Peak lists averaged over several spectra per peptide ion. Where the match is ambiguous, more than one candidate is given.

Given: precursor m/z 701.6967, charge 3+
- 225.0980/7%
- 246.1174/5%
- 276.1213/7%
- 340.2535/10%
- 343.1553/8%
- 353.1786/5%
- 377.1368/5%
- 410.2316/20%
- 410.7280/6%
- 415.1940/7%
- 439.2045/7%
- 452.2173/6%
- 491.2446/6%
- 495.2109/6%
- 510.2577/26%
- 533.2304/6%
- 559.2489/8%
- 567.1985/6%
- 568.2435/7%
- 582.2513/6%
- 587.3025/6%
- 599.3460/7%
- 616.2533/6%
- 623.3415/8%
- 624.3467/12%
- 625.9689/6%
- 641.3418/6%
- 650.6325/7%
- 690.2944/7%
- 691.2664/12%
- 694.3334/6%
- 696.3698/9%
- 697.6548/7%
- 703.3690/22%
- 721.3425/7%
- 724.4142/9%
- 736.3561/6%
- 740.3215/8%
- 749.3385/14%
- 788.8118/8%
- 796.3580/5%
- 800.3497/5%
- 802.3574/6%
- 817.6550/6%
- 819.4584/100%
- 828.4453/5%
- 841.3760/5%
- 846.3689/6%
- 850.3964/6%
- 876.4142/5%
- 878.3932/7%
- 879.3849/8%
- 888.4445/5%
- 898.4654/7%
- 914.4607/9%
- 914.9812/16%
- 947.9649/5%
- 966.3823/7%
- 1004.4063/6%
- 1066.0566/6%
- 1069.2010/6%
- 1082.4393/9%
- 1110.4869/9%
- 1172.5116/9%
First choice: AGFGDTSLFSTSLPVLPHEK, probability 0.90
Modifications: none | Formula: C96H147N23O30 | Intensity explained: 36% | Bond coverage: 7 of 19 | Residues whose order the peaks leave open: A1-F3, G4-D5, T6-L8, F9-L13, P14-V15, P17-H18, E19-K20
Fragment annotation:
276.12,b3
377.14,int. GFGD
410.23,y7++
410.73,y7++ iso1
510.26,y4
623.34,y5
721.34,a8
749.34,b8
819.46,y7
828.45,y15++
878.39,b9-H2O
914.46,b18++

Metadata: The origin of the sample is Zea mays. MS/MS fragmentation: CID.